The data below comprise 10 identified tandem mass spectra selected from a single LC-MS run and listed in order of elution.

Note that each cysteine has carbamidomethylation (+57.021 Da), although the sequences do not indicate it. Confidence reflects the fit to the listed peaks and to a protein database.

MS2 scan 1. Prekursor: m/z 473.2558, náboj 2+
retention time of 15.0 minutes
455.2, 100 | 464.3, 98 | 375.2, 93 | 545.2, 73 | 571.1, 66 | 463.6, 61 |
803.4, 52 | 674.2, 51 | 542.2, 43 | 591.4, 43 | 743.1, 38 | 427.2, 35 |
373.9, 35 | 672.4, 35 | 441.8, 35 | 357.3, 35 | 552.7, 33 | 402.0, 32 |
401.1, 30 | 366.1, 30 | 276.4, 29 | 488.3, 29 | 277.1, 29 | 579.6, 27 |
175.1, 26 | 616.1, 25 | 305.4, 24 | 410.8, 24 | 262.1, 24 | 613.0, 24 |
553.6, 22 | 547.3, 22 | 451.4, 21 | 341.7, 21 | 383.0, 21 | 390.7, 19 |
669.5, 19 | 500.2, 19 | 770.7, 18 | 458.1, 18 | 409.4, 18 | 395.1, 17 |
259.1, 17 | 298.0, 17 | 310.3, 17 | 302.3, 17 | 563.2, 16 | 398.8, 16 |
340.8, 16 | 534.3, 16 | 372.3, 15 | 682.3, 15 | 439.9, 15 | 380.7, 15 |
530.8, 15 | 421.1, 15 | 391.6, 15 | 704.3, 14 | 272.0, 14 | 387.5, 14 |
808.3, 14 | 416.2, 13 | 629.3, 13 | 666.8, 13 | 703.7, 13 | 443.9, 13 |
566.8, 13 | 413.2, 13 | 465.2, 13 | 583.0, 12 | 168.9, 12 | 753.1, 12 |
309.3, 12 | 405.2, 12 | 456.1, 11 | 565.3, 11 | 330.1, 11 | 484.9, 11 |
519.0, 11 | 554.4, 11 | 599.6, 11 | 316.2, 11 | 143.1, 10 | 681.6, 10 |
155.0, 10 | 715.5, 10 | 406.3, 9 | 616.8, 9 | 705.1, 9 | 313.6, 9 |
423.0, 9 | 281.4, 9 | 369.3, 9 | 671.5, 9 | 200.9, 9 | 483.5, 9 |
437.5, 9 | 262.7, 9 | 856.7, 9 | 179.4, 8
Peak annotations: 175.1: y_1, 375.2: y_3, 488.3: y_4, 545.2: y_5, 674.2: y_6, 803.4: y_7, 143.1: b_2, 272.0: b_3, 401.1: b_4, 458.1: b_5, 571.1: b_6, 464.3: precursor-H2O++
Assignment: AAEEGITVR [firm, 99%]

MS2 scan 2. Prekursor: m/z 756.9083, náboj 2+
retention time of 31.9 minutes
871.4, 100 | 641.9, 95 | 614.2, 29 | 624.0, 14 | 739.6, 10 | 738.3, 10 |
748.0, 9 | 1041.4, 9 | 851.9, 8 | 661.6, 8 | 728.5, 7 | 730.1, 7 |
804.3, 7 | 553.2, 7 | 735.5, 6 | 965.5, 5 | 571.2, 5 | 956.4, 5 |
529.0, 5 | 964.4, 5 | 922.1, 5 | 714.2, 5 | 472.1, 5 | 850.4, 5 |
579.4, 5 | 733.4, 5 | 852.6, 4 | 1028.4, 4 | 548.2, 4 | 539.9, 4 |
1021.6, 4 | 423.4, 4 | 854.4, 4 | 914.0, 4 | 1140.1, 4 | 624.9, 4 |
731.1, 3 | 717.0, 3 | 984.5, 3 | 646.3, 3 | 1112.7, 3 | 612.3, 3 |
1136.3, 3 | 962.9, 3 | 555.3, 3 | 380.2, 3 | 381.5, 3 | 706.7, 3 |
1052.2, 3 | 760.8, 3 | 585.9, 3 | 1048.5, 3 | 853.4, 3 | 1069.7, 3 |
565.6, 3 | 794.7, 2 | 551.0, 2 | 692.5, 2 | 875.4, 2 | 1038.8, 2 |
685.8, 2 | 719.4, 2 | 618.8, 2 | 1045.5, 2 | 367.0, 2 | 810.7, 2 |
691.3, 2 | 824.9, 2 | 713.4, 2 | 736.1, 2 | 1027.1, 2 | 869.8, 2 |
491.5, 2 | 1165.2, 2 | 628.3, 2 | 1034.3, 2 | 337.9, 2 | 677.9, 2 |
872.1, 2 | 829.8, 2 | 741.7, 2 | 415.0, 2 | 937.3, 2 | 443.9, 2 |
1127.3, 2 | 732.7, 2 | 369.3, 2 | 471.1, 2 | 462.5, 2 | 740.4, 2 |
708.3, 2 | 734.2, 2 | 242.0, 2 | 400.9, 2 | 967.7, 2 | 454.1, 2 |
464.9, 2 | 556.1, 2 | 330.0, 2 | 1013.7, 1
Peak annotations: 548.2: y_5, 661.6: y_6, 871.4: y_8, 984.5: y_9, 1041.4: y_10, 1112.7: y_11, 472.1: b_5, 641.9: b_7, 739.6: b_8, 965.5: b_10, 853.4: y_8-H2O, 854.4: y_8-NH3, 614.2: a_7, 748.0: precursor-H2O++, 740.4: b_8 13C
Assignment: AAEEAGIPILSAQSR [firm, 99%]

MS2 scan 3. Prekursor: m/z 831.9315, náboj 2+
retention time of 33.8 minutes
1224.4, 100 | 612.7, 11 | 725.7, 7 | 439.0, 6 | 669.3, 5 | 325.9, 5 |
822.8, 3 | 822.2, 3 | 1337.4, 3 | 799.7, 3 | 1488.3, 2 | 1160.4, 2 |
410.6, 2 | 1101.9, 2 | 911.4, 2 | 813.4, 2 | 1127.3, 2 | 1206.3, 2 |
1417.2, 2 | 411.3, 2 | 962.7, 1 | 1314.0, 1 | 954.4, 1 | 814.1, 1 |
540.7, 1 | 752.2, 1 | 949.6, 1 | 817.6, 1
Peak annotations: 911.4: y_7, 1224.4: y_10, 612.7: y_10++, 1337.4: y_11, 669.3: y_11++, 725.7: y_12++, 325.9: b_3, 439.0: b_4, 752.2: b_7, 1206.3: y_10-H2O, 822.8: precursor-H2O++
Assignment: VLLIPTDEEM(ox)M(ox)IAR [good, 90%]

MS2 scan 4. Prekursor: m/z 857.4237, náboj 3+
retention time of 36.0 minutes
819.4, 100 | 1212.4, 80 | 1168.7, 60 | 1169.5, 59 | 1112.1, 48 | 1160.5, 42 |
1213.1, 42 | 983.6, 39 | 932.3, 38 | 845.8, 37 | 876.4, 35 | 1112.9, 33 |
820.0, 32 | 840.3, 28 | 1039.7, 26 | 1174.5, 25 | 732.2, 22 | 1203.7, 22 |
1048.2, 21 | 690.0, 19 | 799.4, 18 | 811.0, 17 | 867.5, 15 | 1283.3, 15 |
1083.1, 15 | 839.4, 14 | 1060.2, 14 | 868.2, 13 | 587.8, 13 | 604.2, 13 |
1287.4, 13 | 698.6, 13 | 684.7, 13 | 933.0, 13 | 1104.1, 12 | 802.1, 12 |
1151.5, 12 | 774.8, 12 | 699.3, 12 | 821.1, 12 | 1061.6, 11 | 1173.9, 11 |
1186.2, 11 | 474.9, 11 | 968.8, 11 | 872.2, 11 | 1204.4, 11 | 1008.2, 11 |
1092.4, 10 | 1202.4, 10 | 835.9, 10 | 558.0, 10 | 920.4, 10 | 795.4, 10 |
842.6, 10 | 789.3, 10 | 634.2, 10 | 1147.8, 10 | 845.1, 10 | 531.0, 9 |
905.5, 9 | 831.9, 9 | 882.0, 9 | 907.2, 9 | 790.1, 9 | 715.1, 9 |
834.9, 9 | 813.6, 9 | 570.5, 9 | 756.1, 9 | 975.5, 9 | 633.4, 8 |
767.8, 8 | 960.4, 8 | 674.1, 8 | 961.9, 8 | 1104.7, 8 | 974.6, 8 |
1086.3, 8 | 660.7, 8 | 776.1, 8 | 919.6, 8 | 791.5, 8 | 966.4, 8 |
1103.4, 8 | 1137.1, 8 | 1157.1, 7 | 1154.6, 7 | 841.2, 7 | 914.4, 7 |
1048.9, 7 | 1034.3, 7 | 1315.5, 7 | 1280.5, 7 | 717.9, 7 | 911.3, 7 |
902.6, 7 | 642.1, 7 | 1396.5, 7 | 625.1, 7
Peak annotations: 604.2: y_5, 732.2: y_6, 819.4: y_7, 932.3: y_8, 1060.2: y_9, 1174.5: y_10, 587.8: y_10++, 1287.4: y_11, 717.9: y_12++, 799.4: y_13++, 1092.4: y_18++, 872.2: b_8, 1283.3: b_11, 642.1: b_11++, 1396.5: b_12, 698.6: b_12++, 820.0: b_14++, 876.4: b_15++, 983.6: b_17++, 1112.1: b_19++, 1168.7: b_20++, 1212.4: b_21++, 1103.4: b_19-H2O++
Assignment: GVDDNKDQTYFLNQLSQEQLSK [firm, 99%]

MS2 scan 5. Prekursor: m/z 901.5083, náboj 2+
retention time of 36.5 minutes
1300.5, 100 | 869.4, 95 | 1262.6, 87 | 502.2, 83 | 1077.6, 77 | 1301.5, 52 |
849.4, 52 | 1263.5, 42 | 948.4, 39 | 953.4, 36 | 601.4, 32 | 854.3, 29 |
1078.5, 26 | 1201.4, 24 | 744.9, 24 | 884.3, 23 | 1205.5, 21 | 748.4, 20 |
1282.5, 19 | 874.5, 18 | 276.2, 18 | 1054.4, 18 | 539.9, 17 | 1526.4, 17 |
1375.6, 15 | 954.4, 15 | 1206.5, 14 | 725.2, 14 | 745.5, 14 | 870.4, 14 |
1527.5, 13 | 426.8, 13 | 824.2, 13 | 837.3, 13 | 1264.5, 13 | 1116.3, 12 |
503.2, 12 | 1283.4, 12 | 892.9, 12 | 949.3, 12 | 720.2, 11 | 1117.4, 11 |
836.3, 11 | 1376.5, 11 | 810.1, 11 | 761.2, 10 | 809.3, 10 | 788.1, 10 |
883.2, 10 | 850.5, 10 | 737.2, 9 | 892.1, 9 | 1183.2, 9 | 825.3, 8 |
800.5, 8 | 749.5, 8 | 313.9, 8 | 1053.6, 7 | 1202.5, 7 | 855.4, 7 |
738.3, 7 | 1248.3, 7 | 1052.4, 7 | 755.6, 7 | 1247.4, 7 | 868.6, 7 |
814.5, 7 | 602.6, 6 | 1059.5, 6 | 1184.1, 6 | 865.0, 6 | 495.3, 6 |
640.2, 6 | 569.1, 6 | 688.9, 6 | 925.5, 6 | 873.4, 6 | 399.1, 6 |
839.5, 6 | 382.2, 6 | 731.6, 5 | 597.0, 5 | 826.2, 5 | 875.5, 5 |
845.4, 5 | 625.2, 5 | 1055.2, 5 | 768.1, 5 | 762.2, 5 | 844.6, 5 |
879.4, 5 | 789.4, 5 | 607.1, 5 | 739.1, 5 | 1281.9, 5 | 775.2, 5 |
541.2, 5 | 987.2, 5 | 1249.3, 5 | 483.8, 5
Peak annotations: 276.2: y_2, 502.2: y_4, 748.4: y_6, 849.4: y_7, 948.4: y_8, 1077.6: y_9, 1205.5: y_10, 1262.6: y_11, 1375.6: y_12, 744.9: y_13++, 809.3: y_14++, 313.9: b_3, 725.2: b_7, 854.3: b_8, 953.4: b_9, 1054.4: b_10, 1201.4: b_11, 1300.5: b_12, 1059.5: y_9-H2O, 837.3: b_8-NH3, 399.1: a_4, 925.5: a_9, 601.4: y_5 or b_11++, 503.2: y_4 13C, 749.5: y_6 13C, 850.5: y_7 13C, 855.4: b_8 13C, 949.3: y_8 13C, 954.4: b_9 13C, 1055.2: b_10 13C, 1078.5: y_9 13C, 1202.5: b_11 13C, 1206.5: y_10 13C, 1263.5: y_11 13C, 1301.5: b_12 13C, 1376.5: y_12 13C
Assignment: LAELLGKEVTFVPETR [firm, 99%]

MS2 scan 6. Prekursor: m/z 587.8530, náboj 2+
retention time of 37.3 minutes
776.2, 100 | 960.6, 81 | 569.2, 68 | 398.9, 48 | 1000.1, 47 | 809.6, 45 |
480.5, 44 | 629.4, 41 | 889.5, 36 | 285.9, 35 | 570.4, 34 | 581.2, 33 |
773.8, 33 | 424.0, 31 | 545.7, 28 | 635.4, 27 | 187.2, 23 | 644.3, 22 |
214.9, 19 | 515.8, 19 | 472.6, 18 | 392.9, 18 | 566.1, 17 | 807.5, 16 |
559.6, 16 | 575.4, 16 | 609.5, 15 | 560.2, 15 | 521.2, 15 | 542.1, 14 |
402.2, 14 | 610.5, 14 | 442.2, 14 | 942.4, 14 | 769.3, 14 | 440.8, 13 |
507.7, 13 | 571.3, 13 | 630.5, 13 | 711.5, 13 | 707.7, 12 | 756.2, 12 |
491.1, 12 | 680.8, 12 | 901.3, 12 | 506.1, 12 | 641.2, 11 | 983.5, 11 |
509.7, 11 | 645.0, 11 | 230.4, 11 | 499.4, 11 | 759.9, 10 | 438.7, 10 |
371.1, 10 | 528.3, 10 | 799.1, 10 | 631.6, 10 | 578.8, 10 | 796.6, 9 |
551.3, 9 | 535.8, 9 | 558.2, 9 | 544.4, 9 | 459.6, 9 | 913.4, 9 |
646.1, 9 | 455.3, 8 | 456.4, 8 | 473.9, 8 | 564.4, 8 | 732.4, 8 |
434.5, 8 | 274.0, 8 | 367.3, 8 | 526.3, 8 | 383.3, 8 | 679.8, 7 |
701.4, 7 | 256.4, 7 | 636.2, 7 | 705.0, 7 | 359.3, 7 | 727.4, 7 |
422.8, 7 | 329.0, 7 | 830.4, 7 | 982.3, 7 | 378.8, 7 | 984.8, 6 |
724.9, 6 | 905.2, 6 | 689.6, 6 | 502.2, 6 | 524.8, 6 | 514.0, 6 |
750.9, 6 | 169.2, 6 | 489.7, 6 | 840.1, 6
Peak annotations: 274.0: y_2, 402.2: y_3, 629.4: y_5, 776.2: y_6, 889.5: y_7, 960.6: y_8, 480.5: y_8++, 214.9: b_2, 285.9: b_3, 398.9: b_4, 901.3: b_8, 641.2: b_6-H2O, 756.2: b_7-NH3, 982.3: b_9-H2O, 371.1: a_4, 578.8: precursor-H2O++, 630.5: y_5 13C
Assignment: TIAIFINQVR [firm, 99%]

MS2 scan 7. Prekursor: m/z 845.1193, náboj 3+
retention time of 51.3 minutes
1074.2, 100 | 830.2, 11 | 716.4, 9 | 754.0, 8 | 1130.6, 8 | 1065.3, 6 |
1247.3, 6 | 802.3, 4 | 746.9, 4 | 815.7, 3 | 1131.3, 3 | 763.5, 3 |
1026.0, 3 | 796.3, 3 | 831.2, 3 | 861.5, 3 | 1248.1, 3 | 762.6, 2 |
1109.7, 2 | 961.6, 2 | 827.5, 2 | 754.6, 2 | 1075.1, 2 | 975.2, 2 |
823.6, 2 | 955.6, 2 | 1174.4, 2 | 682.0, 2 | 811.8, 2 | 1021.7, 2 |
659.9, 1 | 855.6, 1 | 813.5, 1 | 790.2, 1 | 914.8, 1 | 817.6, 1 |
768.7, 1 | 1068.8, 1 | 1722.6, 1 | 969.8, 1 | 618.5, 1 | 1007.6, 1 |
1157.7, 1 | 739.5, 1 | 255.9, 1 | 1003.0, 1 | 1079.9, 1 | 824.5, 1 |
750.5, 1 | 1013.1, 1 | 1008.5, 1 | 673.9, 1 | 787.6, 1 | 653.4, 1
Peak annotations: 746.9: y_14++, 861.5: y_16++, 1026.0: y_19++, 1074.2: y_20++, 716.4: y_20+++, 1130.6: y_21++, 754.0: y_21+++, 830.2: b_15-H2O++
Assignment: WSIPTNINDEGTHIVPDIIASIK [good, 90%]

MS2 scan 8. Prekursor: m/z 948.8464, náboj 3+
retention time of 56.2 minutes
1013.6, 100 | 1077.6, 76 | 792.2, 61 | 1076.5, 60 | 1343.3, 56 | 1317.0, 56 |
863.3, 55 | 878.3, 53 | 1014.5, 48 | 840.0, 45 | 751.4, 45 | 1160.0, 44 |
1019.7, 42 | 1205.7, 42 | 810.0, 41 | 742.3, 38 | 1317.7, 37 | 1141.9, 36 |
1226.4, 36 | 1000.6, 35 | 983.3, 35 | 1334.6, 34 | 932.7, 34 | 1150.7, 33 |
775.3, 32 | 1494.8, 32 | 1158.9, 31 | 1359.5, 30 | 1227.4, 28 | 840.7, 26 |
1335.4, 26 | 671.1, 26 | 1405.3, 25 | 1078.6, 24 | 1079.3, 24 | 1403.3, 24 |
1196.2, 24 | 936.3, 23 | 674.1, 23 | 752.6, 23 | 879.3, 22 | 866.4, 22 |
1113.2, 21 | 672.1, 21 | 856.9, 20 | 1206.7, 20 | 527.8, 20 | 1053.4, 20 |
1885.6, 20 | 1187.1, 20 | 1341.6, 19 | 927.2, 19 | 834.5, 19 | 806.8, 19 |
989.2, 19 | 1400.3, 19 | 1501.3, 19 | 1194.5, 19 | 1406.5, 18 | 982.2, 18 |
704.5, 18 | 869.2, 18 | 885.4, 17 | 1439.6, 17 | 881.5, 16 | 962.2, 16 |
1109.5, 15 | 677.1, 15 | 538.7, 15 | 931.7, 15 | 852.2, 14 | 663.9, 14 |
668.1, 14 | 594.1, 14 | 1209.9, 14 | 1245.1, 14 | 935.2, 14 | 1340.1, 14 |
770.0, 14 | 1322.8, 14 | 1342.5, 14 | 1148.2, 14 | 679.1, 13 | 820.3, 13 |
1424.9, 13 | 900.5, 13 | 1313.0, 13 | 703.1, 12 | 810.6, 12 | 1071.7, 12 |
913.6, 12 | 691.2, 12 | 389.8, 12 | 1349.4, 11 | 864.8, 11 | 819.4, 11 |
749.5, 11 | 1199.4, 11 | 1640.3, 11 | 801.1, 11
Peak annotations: 679.1: y_6, 792.2: y_7, 863.3: y_8, 1019.7: y_10, 1076.5: y_11, 538.7: y_11++, 1205.7: y_12, 1334.6: y_13, 668.1: y_13++, 703.1: y_14++, 810.0: y_16++, 866.4: y_17++, 1013.6: y_19++, 1077.6: y_20++, 1158.9: y_21++, 1194.5: y_22++, 840.0: y_23+++, 1317.0: y_24++, 878.3: y_24+++, 691.2: b_6, 819.4: b_7, 982.2: b_8, 1113.2: b_9, 1226.4: b_10, 1439.6: b_12, 820.3: b_14++, 913.6: b_16++, 1148.2: b_21-H2O++, 1227.4: b_10 13C
Assignment: LVDEAYKYMLNVAEEGGVALFVGTKK [good, 90%]

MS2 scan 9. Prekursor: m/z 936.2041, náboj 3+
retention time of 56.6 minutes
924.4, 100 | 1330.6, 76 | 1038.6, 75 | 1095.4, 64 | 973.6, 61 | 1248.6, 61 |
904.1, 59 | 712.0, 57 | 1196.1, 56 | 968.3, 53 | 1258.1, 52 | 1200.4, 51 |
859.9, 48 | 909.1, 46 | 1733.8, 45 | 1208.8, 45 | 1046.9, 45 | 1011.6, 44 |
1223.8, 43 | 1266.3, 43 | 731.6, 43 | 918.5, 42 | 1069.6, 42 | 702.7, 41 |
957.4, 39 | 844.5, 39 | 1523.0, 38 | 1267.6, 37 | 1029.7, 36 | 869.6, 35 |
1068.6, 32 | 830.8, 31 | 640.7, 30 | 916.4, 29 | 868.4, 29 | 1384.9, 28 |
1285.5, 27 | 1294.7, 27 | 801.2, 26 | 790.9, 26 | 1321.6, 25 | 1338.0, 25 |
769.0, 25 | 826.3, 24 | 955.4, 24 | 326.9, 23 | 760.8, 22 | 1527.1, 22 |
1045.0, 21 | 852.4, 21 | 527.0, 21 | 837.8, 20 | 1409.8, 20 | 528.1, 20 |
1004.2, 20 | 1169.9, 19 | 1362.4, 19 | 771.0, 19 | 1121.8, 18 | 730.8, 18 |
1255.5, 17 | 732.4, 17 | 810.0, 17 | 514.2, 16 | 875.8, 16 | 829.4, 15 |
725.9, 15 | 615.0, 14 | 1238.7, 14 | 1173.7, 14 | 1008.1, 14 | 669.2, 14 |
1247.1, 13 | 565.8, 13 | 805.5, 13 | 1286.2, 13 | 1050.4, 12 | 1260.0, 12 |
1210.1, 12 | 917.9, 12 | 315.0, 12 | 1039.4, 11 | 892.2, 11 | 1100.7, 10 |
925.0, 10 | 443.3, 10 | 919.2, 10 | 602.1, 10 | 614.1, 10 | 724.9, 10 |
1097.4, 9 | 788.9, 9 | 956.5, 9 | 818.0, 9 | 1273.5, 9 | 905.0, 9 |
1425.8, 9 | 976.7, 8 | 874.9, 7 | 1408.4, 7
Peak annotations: 731.6: y_6, 844.5: y_7, 957.4: y_8, 615.0: y_11++, 1285.5: y_12, 1046.9: y_20++, 788.9: y_23+++, 443.3: b_4, 514.2: b_5, 527.0: b_10++, 1238.7: b_12, 1038.6: b_21++, 1095.4: b_22++, 1330.6: b_26++
Assignment: VPVFAAEKPLDAVALGTGILLNNIDQK [firm, 99%]

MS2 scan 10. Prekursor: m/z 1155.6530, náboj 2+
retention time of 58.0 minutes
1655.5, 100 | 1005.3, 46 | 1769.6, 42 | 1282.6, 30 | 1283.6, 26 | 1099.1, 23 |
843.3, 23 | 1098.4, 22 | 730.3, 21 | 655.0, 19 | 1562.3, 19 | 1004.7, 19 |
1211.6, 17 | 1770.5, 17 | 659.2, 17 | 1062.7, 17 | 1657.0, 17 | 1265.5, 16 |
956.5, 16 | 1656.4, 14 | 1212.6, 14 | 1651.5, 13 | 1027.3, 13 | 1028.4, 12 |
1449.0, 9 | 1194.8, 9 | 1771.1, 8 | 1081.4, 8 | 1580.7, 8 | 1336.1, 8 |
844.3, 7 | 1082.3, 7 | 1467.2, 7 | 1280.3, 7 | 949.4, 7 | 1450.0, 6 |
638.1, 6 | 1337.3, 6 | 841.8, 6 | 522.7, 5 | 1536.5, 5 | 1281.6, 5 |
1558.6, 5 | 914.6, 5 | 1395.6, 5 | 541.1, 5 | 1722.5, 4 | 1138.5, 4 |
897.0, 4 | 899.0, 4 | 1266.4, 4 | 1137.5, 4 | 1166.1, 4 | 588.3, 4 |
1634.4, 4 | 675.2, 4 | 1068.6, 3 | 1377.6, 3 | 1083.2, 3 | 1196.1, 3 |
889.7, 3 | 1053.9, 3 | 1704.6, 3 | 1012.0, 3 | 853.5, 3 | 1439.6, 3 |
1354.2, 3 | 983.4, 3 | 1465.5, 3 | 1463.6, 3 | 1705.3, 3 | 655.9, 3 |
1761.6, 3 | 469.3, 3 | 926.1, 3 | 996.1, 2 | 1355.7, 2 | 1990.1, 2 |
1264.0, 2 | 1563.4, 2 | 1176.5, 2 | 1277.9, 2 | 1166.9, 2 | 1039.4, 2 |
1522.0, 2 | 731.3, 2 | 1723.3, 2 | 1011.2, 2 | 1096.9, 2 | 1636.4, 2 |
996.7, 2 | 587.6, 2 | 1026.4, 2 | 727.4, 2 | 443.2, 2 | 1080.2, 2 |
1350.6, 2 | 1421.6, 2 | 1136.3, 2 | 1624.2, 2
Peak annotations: 588.3: y_6, 659.2: y_7, 730.3: y_8, 843.3: y_9, 956.5: y_10, 1027.3: y_11, 1098.4: y_12, 1211.6: y_13, 1282.6: y_14, 1395.6: y_15, 1655.5: y_17, 1769.6: y_18, 1005.3: y_21++, 1062.7: y_22++, 541.1: b_6, 655.0: b_7, 1099.1: b_11, 1580.7: b_16, 1651.5: b_17, 638.1: b_7-NH3, 1011.2: b_10-NH3, 1081.4: b_11-H2O, 1439.6: a_15, 1265.5: b_13-H2O or y_14-NH3, 655.9: b_7 13C, 731.3: y_8 13C, 844.3: y_9 13C, 1656.4: y_17 13C, 1770.5: y_18 13C
Assignment: SVDPAANPYLALAALLAAGLDGVK [firm, 99%]

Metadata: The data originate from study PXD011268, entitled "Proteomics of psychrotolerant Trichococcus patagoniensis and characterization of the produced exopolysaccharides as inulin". Sample: Trichococcus patagoniensis. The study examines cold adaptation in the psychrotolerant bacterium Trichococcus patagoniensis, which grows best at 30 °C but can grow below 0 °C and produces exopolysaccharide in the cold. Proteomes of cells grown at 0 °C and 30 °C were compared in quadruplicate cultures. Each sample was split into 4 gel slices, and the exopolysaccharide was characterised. Conditions of this sample: strain: DSM 18806T; material: cells; treatment: growth at 0 °C; extract: French press lysate, in-gel tryptic digest; fraction: gel slice c. The protease here was trypsin. MS instrument: LTQ Orbitrap | fragmentation: CID. Expect fragment mass errors of up to 0.5 m/z.